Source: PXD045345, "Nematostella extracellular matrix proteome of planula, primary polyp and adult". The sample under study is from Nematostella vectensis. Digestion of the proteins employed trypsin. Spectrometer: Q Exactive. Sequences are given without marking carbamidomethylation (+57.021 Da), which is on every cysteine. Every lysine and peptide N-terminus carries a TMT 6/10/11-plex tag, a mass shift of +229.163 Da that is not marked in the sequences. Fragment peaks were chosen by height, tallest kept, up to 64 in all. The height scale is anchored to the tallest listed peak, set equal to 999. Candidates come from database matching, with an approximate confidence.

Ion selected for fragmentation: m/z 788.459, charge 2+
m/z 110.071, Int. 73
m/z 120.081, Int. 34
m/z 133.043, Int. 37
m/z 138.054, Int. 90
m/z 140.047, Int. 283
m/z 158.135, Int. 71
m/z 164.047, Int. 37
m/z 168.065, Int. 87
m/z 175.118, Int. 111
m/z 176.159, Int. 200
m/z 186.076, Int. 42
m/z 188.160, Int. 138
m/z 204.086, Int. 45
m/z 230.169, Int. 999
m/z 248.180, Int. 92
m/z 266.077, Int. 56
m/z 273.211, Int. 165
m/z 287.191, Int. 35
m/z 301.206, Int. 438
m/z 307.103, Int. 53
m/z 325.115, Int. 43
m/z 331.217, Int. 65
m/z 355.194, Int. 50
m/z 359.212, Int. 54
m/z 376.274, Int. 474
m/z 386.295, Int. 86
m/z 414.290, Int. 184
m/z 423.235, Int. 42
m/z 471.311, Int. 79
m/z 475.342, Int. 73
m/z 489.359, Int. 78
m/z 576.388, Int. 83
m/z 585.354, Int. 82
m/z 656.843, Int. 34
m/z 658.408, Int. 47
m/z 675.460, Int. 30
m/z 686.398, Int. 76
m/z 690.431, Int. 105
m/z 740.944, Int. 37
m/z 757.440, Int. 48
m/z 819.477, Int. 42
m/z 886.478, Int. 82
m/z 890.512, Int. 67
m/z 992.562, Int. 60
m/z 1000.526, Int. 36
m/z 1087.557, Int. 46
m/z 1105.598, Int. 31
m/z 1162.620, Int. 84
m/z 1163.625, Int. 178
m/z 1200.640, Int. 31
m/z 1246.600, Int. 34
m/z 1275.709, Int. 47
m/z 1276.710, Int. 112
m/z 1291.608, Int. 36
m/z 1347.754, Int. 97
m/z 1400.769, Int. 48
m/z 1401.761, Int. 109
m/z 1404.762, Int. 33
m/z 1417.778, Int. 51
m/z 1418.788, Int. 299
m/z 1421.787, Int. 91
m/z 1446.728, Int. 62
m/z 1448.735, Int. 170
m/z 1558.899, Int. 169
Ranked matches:
1) AIGNTAQ(+0.98)NSLK - confident, 99%
Mods: deamidation on Q7
Chemical formula: C62[13C]8H120N16[15N]2O22
Matched intensity: 50%
Bonds covered: 10 of 10
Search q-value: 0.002
Neutral mass: 1574.903 Da
Order not shown by the fragments: none
Marked peaks: 376.274 is y1; 489.359 is y2; 576.388 is y3; 690.431 is y4; 819.477 is y5; 890.512 is y6; 1105.598 is y8; 1162.620 is y9; 1275.709 is y10; 301.206 is b1; 414.290 is b2; 471.311 is b3; 585.354 is b4; 686.398 is b5; 757.440 is b6; 886.478 is b7; 1000.526 is b8; 1087.557 is b9; 1200.640 is b10; 273.211 is a1; 386.295 is a2; 658.408 is a5; 230.169 is cleaved tag